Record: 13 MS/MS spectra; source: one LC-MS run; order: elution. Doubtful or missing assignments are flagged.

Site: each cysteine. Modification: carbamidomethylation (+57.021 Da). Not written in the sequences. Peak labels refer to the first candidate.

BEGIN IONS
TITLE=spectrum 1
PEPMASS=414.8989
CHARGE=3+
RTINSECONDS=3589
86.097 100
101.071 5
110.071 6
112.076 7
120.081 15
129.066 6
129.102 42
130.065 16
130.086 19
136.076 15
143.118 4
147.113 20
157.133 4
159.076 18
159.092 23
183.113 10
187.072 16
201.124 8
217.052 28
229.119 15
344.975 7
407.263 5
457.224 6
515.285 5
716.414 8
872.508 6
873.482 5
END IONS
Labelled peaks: nothing assigned
Call: no reliable match

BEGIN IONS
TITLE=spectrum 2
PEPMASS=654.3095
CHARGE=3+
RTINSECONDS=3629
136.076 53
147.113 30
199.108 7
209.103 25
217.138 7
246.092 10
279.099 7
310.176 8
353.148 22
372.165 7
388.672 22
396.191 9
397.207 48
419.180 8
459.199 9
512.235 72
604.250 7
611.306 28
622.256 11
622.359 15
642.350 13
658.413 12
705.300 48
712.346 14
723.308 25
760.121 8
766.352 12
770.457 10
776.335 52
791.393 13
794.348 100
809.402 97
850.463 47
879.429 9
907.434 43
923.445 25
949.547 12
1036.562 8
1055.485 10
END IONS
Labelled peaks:
| m/z | ion |
|---|---|
| 147.113 | y1 +K |
| 310.176 | y2 +Y |
| 397.207 | y3 +S |
| 199.108 | y3(2+) |
| 209.103 | b2 +HA |
| 372.165 | b3 +Y |
| 459.199 | b4 +S |
| 622.256 | b5 +Y |
| 723.308 | b6 +T |
| 794.348 | b7 +A |
| 907.434 | b8 +I |
| 791.393 | y7-17 |
| 604.250 | b5-18 |
| 705.300 | b6-18 |
| 353.148 | b6-18(2+) |
| 776.335 | b7-18 |
| 388.672 | b7-18(2+) |
| 766.352 | a7 |
| 879.429 | a8 |
| 246.092 | int. MN |
| 136.076 | Imm-Y |
Call: HAYSYTAIMNPTVNSYK with an M+1 precursor, good, 90%

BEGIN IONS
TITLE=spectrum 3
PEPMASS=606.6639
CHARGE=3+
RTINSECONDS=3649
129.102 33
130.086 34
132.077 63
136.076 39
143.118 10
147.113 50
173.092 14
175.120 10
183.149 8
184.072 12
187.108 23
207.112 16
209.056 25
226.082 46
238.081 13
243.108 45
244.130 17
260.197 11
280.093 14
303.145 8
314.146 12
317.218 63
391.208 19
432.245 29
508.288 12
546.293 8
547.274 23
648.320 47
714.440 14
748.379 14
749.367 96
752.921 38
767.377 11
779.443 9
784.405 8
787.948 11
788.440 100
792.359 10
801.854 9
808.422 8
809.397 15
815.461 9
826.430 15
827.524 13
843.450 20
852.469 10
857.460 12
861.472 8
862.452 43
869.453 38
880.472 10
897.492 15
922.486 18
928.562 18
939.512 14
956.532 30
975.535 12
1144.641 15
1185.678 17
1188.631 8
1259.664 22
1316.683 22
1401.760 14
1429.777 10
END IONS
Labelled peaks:
| m/z | ion |
|---|---|
| 147.113 | y1 +K |
| 260.197 | y2 +I |
| 317.218 | y3 +G |
| 546.293 | y5 +DN |
| 748.379 | y7 +TT |
| 861.472 | y8 +L |
| 787.948 | y14(2+) |
| 243.108 | b2 +NQ |
| 314.146 | b3 +A |
| 843.450 | b7 |
| 956.532 | b8 +L |
| 129.102 | y1-18 |
| 130.086 | y1-17 |
| 226.082 | b2-17 |
| 939.512 | b8-17 |
| 391.208 | int. AYR |
| 136.076 | Imm-Y |
Call: NQAYRPLLLTTDNGIK with an M+1 precursor, good, 90%

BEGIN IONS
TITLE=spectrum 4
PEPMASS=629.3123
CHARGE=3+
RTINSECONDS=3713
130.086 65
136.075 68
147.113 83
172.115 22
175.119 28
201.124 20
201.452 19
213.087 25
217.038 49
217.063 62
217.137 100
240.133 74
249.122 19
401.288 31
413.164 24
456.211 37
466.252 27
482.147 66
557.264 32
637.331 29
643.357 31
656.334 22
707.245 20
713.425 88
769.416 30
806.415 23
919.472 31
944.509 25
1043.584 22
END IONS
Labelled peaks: nothing assigned
Call: unidentified

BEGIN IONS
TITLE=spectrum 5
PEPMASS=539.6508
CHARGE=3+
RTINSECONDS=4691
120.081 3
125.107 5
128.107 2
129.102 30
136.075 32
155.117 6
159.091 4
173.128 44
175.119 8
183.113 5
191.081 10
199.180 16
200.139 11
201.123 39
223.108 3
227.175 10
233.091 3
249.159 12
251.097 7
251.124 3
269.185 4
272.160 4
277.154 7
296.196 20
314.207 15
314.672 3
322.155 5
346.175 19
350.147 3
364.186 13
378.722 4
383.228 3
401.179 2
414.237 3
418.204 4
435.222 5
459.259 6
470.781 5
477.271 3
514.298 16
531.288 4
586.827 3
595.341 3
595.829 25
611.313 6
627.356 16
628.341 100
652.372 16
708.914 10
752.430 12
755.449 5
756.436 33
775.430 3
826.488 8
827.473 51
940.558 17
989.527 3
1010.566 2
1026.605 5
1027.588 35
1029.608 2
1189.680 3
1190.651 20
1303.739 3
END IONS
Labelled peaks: nothing assigned
Call: unknown

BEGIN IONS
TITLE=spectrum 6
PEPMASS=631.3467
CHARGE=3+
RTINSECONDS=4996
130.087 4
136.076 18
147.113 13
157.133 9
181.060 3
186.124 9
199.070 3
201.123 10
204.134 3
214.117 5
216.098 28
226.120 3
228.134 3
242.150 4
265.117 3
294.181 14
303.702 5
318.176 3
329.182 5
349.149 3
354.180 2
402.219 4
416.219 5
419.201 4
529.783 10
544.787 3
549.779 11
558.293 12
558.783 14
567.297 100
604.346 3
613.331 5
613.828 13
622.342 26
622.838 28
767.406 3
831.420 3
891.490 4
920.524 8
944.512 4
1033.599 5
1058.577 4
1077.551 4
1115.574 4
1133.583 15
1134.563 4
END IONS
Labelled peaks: nothing assigned
Call: no confident match

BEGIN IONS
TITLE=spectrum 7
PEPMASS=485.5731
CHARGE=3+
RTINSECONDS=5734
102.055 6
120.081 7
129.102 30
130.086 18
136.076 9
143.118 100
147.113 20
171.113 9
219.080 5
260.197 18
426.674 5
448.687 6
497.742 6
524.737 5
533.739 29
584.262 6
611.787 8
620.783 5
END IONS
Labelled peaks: nothing assigned
Call: no confident match

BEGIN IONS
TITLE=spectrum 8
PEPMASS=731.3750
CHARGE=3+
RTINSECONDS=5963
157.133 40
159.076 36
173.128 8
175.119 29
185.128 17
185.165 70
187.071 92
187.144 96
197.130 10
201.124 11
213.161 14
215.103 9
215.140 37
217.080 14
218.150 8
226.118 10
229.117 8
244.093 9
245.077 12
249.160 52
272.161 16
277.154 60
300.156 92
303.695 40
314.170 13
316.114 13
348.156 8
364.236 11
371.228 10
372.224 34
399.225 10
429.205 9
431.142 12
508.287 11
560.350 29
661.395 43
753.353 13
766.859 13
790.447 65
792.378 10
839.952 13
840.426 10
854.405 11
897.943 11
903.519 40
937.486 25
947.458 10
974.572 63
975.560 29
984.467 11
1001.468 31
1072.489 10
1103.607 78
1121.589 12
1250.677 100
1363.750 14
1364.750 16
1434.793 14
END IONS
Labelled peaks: nothing assigned
Call: unidentified

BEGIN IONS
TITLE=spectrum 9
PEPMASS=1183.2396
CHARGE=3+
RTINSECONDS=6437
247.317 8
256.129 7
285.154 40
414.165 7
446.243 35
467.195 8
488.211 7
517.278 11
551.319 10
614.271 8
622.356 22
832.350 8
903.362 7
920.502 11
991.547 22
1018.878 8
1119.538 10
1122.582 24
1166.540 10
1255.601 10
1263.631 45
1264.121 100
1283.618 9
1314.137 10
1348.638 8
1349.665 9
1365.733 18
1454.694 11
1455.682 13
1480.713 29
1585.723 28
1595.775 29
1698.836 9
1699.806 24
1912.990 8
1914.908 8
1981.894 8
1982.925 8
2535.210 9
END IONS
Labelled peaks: nothing assigned
Call: unknown

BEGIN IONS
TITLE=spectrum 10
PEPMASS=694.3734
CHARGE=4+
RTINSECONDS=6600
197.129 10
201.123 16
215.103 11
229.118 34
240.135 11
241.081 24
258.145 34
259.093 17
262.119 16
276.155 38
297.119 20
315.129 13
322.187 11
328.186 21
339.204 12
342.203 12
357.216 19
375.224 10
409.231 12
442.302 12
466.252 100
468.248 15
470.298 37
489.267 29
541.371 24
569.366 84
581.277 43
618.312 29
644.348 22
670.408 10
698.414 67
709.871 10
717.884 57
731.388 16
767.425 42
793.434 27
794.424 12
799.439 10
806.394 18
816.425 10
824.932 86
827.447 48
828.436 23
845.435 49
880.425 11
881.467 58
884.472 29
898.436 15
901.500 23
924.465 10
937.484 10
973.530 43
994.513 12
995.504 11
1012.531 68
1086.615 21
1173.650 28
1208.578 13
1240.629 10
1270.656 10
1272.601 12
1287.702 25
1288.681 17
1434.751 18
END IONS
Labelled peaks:
| m/z | ion |
|---|---|
| 276.155 | y2 +EK |
| 375.224 | y3 +V |
| 489.267 | y4 +N |
| 618.312 | y5 +E |
| 731.388 | y6 +I |
| 845.435 | y7 +N |
| 973.530 | y8 +K |
| 1086.615 | y9 +L |
| 1173.650 | y10 +S |
| 1287.702 | y11 +N |
| 644.348 | y11(2+) |
| 1434.751 | y12 +F |
| 717.884 | y12(2+) |
| 767.425 | y13(2+) +V |
| 824.932 | y14(2+) +D |
| 881.467 | y15(2+) +L |
| 357.216 | b3 +KLD |
| 470.298 | b4 +L |
| 569.366 | b5 +V |
| 698.414 | b6 +E |
| 827.447 | b7 +E |
| 884.472 | b8 +G |
| 1012.531 | b9 +Q |
| 1240.629 | b11 +LD |
| 258.145 | y2-18 |
| 1270.656 | y11-17 |
| 816.425 | y14-17(2+) |
| 339.204 | b3-18 |
| 994.513 | b9-18 |
| 995.504 | b9-17 |
| 442.302 | a4 |
| 541.371 | a5 |
| 201.123 | int. SL |
| 215.103 | int. DV |
| 229.118 | int. LD |
| 241.081 | int. EE-18 |
| 259.093 | int. EE |
| 262.119 | int. FN |
| 297.119 | int. EGQ-18 |
| 315.129 | int. EGQ |
| 328.186 | int. DLV |
| 342.203 | int. LDL |
Call: KLDLVEEGQLDVFNSLKNIENVEK with an M+1 precursor, good, 90%
Probably co-isolated: ALHDNFSIKEGLMTTIHAYTGDQMVLDGPHR, charge 5, m/z 694.34; its peaks: b3 322.187, y3 409.231, y4 466.252, y5 581.277, y7 793.434, b8 898.436

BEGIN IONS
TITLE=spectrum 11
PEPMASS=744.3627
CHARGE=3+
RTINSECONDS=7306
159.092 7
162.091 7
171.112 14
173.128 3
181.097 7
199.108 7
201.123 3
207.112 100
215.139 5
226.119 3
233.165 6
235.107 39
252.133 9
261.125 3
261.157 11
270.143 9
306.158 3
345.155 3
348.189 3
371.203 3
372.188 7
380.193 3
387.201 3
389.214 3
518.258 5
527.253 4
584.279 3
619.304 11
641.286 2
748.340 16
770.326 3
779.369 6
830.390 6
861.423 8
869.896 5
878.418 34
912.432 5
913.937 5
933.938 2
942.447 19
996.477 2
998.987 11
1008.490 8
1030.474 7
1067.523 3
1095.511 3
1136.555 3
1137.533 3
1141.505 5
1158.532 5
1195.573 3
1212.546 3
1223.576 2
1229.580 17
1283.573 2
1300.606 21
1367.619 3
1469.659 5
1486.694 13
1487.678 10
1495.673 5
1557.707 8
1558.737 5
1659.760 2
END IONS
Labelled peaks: nothing assigned
Call: no reliable match

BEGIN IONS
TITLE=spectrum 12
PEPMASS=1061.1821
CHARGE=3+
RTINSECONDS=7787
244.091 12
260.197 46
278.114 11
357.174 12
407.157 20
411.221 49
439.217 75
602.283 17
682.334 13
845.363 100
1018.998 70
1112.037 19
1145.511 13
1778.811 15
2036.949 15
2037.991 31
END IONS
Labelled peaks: nothing assigned
Call: unknown

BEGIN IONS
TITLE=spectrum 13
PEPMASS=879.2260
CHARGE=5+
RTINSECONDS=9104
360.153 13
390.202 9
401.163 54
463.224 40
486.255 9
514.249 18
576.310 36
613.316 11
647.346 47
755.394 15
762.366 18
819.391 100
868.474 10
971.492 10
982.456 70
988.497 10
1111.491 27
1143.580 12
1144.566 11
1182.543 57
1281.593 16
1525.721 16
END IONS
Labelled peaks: nothing assigned
Call: no reliable match

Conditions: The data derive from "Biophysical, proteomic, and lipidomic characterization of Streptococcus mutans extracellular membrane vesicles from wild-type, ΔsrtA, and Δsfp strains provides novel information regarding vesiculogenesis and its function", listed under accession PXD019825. The sample analysed here came from Streptococcus mutans serotype C. Sample conditions: material: cytoplasmic membrane; medium: Terleckyj defined medium; genotype: srtA deletion. Proteolytic enzyme: trypsin. Data were collected on Q Exactive HF.